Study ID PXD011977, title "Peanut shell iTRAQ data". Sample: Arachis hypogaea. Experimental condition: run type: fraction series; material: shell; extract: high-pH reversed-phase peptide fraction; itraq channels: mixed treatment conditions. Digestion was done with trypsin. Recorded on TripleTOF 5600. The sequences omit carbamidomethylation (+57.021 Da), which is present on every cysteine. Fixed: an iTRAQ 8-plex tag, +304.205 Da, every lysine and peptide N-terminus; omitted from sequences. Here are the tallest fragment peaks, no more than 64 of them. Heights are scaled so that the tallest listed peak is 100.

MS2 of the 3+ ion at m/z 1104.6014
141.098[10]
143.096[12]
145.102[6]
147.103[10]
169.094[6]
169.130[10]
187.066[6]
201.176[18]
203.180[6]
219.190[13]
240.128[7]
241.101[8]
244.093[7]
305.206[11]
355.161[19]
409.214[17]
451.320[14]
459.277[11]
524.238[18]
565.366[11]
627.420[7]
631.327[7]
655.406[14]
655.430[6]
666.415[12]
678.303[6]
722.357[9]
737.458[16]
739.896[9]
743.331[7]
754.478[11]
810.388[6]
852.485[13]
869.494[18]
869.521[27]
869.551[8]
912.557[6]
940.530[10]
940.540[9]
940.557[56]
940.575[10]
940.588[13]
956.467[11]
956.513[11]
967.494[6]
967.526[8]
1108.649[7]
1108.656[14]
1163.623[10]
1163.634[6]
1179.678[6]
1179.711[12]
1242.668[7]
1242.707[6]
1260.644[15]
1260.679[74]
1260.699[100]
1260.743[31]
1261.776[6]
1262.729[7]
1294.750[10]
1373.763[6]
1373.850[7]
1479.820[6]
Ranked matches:
* PGPVVDAPAADTTADQQLPPVDDATNK, 0.99
Matched intensity: 32%
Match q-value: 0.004
Neutral mass: 3310.782 Da
Peptide ends: one end was not made by the enzyme
Peak assignments: 355.161 [internal DAPA], 451.320 [y1], 524.238 [internal PPVDD], 565.366 [y2], 627.420 [a4], 655.406 [b4], 666.415 [y3], 737.458 [y4], 754.478 [b5], 852.485 [y5], 869.494 [b6], 940.540 [b7], 967.494 [y6], 1108.649 [b9], 1163.623 [y8], 1179.678 [b10], 1242.668 [y9-18], 1260.679 [y9], 1373.763 [y10]